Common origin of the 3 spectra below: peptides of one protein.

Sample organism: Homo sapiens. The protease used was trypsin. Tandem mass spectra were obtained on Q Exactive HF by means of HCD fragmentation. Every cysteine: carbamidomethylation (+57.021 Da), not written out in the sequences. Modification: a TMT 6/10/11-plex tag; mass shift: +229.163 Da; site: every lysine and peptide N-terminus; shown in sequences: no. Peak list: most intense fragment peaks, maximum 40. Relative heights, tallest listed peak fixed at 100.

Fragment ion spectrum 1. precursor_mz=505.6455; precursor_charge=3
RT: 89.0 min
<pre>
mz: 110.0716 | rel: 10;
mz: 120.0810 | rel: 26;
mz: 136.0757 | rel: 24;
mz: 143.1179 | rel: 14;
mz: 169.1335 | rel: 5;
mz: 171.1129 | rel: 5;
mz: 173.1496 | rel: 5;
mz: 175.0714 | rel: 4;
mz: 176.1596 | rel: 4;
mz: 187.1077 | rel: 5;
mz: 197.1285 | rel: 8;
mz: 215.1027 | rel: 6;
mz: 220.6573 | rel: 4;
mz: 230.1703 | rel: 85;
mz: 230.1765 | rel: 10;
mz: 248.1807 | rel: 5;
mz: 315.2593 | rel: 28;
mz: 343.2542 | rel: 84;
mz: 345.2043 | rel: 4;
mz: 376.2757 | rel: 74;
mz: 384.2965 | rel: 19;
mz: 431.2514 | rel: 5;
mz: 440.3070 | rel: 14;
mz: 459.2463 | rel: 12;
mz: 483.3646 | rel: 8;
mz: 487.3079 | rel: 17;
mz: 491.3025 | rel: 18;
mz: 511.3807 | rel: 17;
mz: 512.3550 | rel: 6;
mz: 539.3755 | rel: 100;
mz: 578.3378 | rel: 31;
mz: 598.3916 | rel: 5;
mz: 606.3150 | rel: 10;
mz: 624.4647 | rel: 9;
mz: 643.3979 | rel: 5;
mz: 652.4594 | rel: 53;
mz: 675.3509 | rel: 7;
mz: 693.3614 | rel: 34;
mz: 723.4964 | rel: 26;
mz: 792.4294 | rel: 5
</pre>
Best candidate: IPVIAVDSDK
Match confidence: confident
Marked peaks:
mz,ion
376.2757,y1
491.3025,y2
578.3378,y3
693.3614,y4
792.4294,y5
343.2542,b1
440.3070,b2
539.3755,b3
652.4594,b4
723.4964,b5
675.3509,y4-H2O
315.2593,a1
511.3807,a3
624.4647,a4
143.1179,int. AV-CO
169.1335,int. PV-CO
171.1129,int. AV
187.1077,int. VD-CO
197.1285,int. PV
215.1027,int. VD
230.1703,cleaved tag

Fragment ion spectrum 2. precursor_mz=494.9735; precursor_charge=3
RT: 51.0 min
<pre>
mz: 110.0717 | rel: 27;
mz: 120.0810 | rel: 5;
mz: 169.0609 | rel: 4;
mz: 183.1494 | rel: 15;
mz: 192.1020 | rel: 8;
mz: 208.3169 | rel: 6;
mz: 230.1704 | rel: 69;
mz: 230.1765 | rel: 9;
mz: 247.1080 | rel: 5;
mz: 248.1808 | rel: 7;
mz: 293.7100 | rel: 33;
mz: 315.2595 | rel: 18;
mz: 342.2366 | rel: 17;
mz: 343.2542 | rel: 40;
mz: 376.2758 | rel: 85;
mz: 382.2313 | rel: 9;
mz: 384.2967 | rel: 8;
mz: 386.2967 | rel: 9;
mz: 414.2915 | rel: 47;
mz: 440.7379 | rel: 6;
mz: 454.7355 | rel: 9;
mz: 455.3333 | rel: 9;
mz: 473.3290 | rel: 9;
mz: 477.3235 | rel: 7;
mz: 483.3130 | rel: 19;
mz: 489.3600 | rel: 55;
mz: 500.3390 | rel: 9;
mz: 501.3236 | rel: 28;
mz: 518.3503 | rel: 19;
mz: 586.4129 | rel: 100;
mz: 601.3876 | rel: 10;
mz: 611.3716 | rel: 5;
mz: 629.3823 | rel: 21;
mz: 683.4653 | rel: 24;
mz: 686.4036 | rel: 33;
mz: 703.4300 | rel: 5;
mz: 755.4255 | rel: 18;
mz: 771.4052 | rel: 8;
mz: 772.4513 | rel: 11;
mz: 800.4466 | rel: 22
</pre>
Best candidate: LASQGNPPLK
Match confidence: confident
Marked peaks:
mz,ion
376.2758,y1
489.3600,y2
586.4129,y3
293.7100,y3^2
683.4653,y4
342.2366,y4^2
343.2542,b1
414.2915,b2
501.3236,b3
629.3823,b4
686.4036,b5
800.4466,b6
483.3130,b3-H2O
611.3716,b4-H2O
315.2595,a1
386.2967,a2
473.3290,a3
601.3876,a4
772.4513,a6
230.1704,cleaved tag

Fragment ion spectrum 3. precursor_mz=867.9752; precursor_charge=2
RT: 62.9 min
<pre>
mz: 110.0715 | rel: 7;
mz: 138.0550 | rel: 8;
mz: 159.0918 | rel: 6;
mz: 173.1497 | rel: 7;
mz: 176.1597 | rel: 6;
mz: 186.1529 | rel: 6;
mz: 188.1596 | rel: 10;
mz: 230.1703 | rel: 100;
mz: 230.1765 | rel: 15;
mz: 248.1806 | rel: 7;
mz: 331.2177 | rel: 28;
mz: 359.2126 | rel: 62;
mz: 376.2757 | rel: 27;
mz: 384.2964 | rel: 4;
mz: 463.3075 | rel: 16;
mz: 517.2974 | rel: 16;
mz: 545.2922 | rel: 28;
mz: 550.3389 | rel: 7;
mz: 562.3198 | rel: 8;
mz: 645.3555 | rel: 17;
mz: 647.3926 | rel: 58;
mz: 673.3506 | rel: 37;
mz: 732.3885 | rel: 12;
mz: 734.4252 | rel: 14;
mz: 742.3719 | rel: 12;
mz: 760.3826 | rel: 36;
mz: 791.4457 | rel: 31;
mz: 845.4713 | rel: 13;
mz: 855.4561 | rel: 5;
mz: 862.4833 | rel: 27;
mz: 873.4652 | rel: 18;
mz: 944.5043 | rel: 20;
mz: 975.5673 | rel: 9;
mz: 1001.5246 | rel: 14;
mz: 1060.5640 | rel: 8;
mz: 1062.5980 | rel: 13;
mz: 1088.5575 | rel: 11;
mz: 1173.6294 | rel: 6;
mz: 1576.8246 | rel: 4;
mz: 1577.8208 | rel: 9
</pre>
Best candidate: EWQSLAGSPSSK
Match confidence: confident
Marked peaks:
mz,ion
376.2757,y1
463.3075,y2
550.3389,y3
647.3926,y4
734.4252,y5
791.4457,y6
862.4833,y7
975.5673,y8
1062.5980,y9
359.2126,b1
545.2922,b2
673.3506,b3
760.3826,b4
873.4652,b5
944.5043,b6
1001.5246,b7
1088.5575,b8
1173.6294,y10-NH3
742.3719,b4-H2O
855.4561,b5-H2O
331.2177,a1
517.2974,a2
645.3555,a3
732.3885,a4
845.4713,a5
1060.5640,a8
159.0918,Imm-W
230.1703,cleaved tag

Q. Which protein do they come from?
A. Peroxisomal bifunctional enzyme (EHHADH, Q08426).

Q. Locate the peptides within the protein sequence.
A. IPVIAVDSDK (321-330), LASQGNPPLK (701-710), EWQSLAGSPSSK (711-722).

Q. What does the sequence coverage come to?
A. 32 of its 723 residues (4%).